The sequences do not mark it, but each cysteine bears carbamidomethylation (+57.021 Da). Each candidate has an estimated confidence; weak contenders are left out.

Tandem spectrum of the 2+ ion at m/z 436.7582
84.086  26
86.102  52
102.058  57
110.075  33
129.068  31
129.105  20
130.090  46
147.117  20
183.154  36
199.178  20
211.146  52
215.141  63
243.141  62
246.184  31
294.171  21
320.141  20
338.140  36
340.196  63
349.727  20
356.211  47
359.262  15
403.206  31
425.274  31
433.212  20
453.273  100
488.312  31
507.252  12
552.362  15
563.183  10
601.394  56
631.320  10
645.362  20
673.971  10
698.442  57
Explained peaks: 246.184 (y2), 349.727 (y6^2), 359.262 (y3), 488.312 (y4), 601.394 (y5), 698.442 (y6)
Peptide candidates: {"SSPLELVK": "99%"}
Formula: C39H69N9O13; Precursor mass error: +0.4 ppm; Share of listed intensity explained: 18%; Backbone bonds with an ion: 5 of 7; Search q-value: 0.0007; Source protein: Ribosomal RNA large subunit methyltransferase H (rlmH, O25603); Precursor neutral mass: 871.502 Da; Order not shown by the fragments: V7-K8

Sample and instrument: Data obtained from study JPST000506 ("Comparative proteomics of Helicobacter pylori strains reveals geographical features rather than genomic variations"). The peptides result from digestion with trypsin.